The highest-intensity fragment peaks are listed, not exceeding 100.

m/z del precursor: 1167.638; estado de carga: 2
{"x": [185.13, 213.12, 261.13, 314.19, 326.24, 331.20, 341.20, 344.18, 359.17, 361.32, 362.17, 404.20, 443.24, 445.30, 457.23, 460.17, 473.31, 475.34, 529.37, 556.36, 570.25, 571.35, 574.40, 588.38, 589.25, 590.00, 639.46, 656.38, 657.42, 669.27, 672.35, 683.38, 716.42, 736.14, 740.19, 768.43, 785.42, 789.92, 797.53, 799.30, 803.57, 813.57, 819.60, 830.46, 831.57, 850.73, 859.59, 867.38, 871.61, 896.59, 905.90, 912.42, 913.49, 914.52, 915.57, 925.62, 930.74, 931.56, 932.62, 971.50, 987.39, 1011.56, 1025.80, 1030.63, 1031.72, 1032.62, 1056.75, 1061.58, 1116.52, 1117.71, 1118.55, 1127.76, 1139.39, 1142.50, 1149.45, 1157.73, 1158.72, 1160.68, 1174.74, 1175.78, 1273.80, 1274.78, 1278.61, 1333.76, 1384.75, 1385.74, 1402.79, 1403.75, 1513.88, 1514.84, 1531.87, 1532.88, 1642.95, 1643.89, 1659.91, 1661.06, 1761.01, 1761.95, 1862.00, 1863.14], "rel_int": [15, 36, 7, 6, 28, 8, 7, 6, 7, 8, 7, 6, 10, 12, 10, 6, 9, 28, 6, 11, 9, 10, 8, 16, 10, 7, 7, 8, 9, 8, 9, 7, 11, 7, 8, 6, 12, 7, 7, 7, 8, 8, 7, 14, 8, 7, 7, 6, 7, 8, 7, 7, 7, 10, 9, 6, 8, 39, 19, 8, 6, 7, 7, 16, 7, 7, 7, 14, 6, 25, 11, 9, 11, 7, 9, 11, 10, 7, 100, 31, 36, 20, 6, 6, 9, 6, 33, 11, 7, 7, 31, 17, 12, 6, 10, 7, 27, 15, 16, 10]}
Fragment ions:
m/z 361.32: y3
m/z 475.34: y4
m/z 588.38: y5
m/z 716.42: y6
m/z 830.46: y7
m/z 931.56: y8
m/z 1030.63: y9
m/z 1117.71: y10
m/z 1174.74: y11
m/z 1273.80: y12
m/z 1402.79: y13
m/z 1531.87: y14
m/z 1659.91: y15
m/z 1761.01: y16
m/z 1862.00: y17
m/z 213.12: b2
m/z 326.24: b3
m/z 473.31: b4
m/z 574.40: b5
m/z 803.57: b7
m/z 1061.58: b9
m/z 1160.68: b10
m/z 344.18: y3-NH3
m/z 457.23: y4-H2O
m/z 571.35: y5-NH3
m/z 813.57: y7-NH3
m/z 1157.73: y11-NH3
m/z 1384.75: y13-H2O
m/z 1513.88: y14-H2O
m/z 1642.95: y15-NH3
m/z 556.36: b5-H2O
m/z 657.42: b6-H2O
m/z 785.42: b7-H2O
m/z 185.13: a2
m/z 445.30: a4
m/z 914.52: b8-H2O or y8-NH3
m/z 831.57: y7 13C
m/z 1031.72: y9 13C
m/z 1118.55: y10 13C
m/z 1175.78: y11 13C
m/z 1274.78: y12 13C
m/z 1532.88: y14 13C
m/z 1643.89: y15-NH3 13C
m/z 1661.06: y15 13C
m/z 1761.95: y16 13C
m/z 1863.14: y17 13C
Best hit: VLLFTTQEEVGSVTNQLNTLK
Chance of being right: 0.99
Runners-up: n/a
Modifications: none
Monoisotopic mass: 2333.2478 Da
Intensity explained: 66%
Backbone bonds with an ion: 17 of 20
Protein match: ATP-dependent DEAD/H RNA helicase, putative (Tb11.02.4920, Q384W4)
Organism: Trypanosoma brucei
Neutral mass: 2333.261 Da

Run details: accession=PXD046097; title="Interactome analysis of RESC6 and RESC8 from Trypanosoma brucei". In terms of species, the sample is from Trypanosoma brucei. Sample conditions: strain: procyclic form 29-13; material: mitochondrial extract; extract: streptavidin pulldown of biotinylated proteins; genotype: RESC6-TurboID, RESC14 RNAi. The digest was prepared with trypsin. Spectra from Orbitrap Fusion Lumos, fragmentation method HCD. The fragment scans are low resolution (about ±0.5 m/z).